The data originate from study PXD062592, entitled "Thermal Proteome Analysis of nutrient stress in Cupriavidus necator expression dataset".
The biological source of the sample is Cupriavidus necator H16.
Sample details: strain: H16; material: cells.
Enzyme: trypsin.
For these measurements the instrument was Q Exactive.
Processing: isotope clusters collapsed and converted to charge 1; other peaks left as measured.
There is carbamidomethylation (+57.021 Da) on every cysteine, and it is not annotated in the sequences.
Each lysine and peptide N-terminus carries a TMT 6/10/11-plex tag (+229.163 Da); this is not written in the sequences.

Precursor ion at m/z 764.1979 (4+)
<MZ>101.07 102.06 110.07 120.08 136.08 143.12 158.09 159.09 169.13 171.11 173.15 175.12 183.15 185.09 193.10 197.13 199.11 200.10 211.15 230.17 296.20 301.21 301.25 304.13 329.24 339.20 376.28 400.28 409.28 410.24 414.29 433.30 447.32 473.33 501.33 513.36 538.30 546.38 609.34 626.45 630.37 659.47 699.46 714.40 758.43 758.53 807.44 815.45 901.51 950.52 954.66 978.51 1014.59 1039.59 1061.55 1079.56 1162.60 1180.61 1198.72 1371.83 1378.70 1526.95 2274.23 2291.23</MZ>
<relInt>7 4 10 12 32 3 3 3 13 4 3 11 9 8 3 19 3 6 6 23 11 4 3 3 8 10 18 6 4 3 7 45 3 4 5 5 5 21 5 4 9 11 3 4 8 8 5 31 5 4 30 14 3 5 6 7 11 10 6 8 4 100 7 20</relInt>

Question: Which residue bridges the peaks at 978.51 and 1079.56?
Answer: The match is threonine (T): gap 101.05, residue mass 101.05.

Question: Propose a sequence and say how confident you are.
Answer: ALSEQGYTTPTPIQAQAIPVVLIGK (confidence 0.99)

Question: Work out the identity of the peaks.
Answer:
| m/z | ion |
|---|---|
| 376.28 | y1 |
| 433.30 | y2 |
| 546.38 | y3 |
| 659.47 | y4 |
| 758.53 | y5 |
| 954.66 | y7 |
| 301.21 | b1 |
| 414.29 | b2 |
| 501.33 | b3 |
| 630.37 | b4 |
| 758.43 | b5 |
| 815.45 | b6 |
| 978.51 | b7 |
| 1079.56 | b8 |
| 1180.61 | b9 |
| 1378.70 | b11 |
| 1061.55 | b8-18 |
| 1162.60 | b9-18 |
| 473.33 | a3 |
| 950.52 | a7 |
| 143.12 | int IG-28 |
| 169.13 | int PV-28 |
| 171.11 | int IG |
| 183.15 | int PI-28 |
| 197.13 | int PV |
| 199.11 | int TP |
| 200.10 | int QA |
| 211.15 | int PI |
| 296.20 | int PVV |
| 339.20 | int PIQ |
| 409.28 | int IPVV |
| 410.24 | int PIQA |
| 538.30 | int PIQAQ |
| 609.34 | int PIQAQA |
| 101.07 | immonium Q |
| 102.06 | immonium E |
| 136.08 | immonium Y |
| 230.17 | whole tag |

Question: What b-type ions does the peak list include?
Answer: b1, b2, b3, b4, b5, b6, b7, b8, b9 and b11.

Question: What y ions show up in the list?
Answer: y1, y2, y3, y4, y5 and y7.